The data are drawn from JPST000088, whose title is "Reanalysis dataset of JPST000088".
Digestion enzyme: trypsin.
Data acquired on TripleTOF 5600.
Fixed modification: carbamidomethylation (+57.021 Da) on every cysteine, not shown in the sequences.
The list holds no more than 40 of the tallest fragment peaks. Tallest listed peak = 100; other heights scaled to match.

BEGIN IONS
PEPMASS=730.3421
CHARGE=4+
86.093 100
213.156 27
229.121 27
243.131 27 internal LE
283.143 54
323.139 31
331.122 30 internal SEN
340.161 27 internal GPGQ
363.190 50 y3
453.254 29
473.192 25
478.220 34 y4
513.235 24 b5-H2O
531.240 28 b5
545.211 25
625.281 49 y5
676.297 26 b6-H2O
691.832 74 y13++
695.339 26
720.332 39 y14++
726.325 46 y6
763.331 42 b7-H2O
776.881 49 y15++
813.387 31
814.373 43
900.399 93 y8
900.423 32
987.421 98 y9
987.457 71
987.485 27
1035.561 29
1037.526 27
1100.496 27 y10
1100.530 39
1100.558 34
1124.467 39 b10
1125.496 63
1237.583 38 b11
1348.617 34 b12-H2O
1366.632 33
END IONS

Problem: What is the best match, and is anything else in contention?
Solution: ISENSYSLDDLEIGPGQLSSSTFDSEK [0.99]

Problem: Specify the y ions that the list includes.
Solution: y3, y4, y5, y6, y8, y9, y10, y13, y14 and y15.

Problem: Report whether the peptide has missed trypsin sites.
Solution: Missed cleavages: none.

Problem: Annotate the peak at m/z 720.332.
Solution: m/z 720.332 is identified as y14++, representing the last 14 residues (GPGQLSSSTFDSEK), charge 2+.